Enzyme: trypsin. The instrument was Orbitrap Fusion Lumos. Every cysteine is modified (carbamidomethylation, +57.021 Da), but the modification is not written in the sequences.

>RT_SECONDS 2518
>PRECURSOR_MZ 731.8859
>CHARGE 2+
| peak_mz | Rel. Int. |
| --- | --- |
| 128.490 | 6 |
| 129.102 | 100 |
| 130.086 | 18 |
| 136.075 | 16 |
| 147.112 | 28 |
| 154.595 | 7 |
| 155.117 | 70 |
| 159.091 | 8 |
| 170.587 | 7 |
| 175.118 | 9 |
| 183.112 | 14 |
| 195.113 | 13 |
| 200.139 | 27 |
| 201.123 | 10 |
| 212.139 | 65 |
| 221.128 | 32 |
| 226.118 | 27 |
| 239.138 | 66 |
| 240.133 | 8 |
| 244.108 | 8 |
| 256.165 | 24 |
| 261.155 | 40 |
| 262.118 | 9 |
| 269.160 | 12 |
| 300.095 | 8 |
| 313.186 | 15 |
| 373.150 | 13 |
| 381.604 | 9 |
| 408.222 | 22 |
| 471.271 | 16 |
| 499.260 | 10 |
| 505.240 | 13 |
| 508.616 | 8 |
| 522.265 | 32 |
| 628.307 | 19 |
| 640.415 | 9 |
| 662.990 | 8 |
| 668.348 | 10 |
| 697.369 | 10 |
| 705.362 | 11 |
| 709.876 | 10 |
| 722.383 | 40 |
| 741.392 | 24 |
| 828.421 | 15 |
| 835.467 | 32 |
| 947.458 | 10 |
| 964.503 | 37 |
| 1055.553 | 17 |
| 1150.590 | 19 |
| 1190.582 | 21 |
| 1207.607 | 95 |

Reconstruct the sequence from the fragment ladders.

The precursor m/z of 731.8859 at charge 2+ translates to a neutral mass of 1461.757 Da.

y-ion ladder, read starting at the C-terminus, from H2O plus a proton (19.018):
y1 147.112: +128.094 = K
y2 261.155: +114.043 = N
y3 408.222: +147.067 = F
y4 522.265: +114.043 = N
y6 722.383: +200.118 = a gap (could be L/I + S, or T + V, in either order)
y7 835.467: +113.084 = L/I
y8 964.503: +129.036 = E
y9 1150.590: +186.087 = W
y10 1207.607: +57.017 = G
What is left from the last y ion to MH+: 255.16 = a gap (could be R + V, in either order)

b series, N-terminal end first, starting from the mass of a proton (1.007):
b2 256.165: +255.158 = a gap (could be R + V, in either order)
b3 313.186: +57.021 = G
b4 499.260: +186.074 = W
b5 628.307: +129.047 = E
b6 741.392: +113.085 = L/I
b7 828.421: +87.029 = S
b9 1055.553: +227.132 = a gap (could be A + R, or L/I + N, or Q + V, in either order)
MH+ minus water minus the last b ion: 389.20 = a gap (residues unknown)

Given the precursor mass, the b ion at 828.421 and the y ion at 522.265 break bonds that are 113.09 apart: L/I

These singly charged ions give only part of the sequence: {255.158}GWELSLNFNK. Each L may be isoleucine.

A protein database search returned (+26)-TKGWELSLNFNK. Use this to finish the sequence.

255.158 = (+26)-TK (calculated 255.158)
Whole peptide: calculated 1461.762 Da, measured 1461.757.

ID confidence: 0.85
Annotated peaks:
129.102,y1-H2O
130.086,y1-NH3
147.112,y1
159.091,imm W
183.112,internal LS-H2O
201.123,internal LS
239.138,b2-NH3
244.108,internal GW
256.165,b2
261.155,y2
262.118,internal NF
313.186,b3
373.150,internal GWE
408.222,y3
471.271,a4
499.260,b4
505.240,y4-NH3
522.265,y4
628.307,b5
668.348,y11 2+
705.362,y6-NH3
722.383,y6
741.392,b6
828.421,b7
835.467,y7
964.503,y8
1055.553,b9
1150.590,y9
1190.582,y10-NH3
1207.607,y10